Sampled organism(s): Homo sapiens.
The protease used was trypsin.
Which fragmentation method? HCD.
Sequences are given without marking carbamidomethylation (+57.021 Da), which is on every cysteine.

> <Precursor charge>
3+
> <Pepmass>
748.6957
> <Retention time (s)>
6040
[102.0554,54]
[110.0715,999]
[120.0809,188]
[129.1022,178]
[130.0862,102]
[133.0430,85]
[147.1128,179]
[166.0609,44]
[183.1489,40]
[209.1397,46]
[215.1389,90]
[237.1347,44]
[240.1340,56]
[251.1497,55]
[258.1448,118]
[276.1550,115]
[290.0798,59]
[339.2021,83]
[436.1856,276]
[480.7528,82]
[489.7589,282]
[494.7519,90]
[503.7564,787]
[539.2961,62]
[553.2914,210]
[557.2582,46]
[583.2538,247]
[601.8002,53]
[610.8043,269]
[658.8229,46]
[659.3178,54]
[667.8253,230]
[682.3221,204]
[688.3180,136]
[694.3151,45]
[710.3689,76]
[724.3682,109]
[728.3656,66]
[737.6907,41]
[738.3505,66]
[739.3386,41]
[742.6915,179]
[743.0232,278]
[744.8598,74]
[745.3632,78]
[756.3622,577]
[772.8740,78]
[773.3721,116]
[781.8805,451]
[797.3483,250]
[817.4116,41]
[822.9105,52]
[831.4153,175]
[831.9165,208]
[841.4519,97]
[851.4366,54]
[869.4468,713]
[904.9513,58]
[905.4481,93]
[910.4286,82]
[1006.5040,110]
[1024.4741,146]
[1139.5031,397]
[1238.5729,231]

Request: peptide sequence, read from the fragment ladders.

Precursor at m/z 748.6957 and 3+, hence neutral mass 2243.065 Da.

y series (read from the C-terminus; start 19.018, water plus a proton):
y1 147.1128: +128.0950 = K
y2 276.1550: +129.0422 = E
y3 436.1856: +160.0306 = C(+57.02)
y4 583.2538: +147.0682 = F
y5 682.3221: +99.0683 = V
y6 797.3483: +115.0262 = D
y7 910.4286: +113.0803 = L/I
y8 1024.4741: +114.0455 = N
y9 1139.5031: +115.0290 = D
y10 1238.5729: +99.0698 = V
Between the last y ion and the whole peptide (MH+): 1005.50 = residues not identified by this step

Here is the b series, read from the N-terminus and starting from a proton (1.007):
b? 756.3622: +755.3549 = residues not identified by this step
b? 869.4468: +113.0846 = L/I
b? 1006.5040: +137.0572 = H

From these steps alone: (755.3549 Da)LHVDNLDVFCEK. Mass does not tell L from I, so L stands for either.

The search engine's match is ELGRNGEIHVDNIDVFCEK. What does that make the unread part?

ELGRNGE weighs 755.356, for the gap of 755.3549.
Calculated mass 2243.064 Da; observed 2243.065 Da.

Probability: 0.99
What each peak is: a1 102.0554; H immonium 110.0715; F immonium 120.0809; y1-H2O 129.1022; y1-NH3 130.0862; C(cam) immonium 133.0430; y1 147.1128; HV-CO internal 209.1397; a2 215.1389; HV internal 237.1347; IH internal 251.1497; y2-H2O 258.1448; y2 276.1550; CE internal 290.0798; y3 436.1856; b9-H2O++ 494.7519; b9++ 503.7564; b10++ 553.2914; y4 583.2538; b11-H2O++ 601.8002; b11++ 610.8043; b12-H2O++ 658.8229; b12-NH3++ 659.3178; b12++ 667.8253; y5 682.3221; y11++ 688.3180; b13++ 724.3682; a7 728.3656; b7-H2O 738.3505; b7-NH3 739.3386; precursor-H2O+++ 742.6915; precursor-NH3+++ 743.0232; y12++ 744.8598; y12++ 13C 745.3632; b7 756.3622; b14-H2O++ 772.8740; b14-NH3++ 773.3721; b14++ 781.8805; y6 797.3483; b15++ 831.4153; b15++ 13C 831.9165; a8 841.4519; b8-H2O 851.4366; b8 869.4468; b16++ 904.9513; b16++ 13C 905.4481; y7 910.4286; b9 1006.5040; y8 1024.4741; y9 1139.5031; y10 1238.5729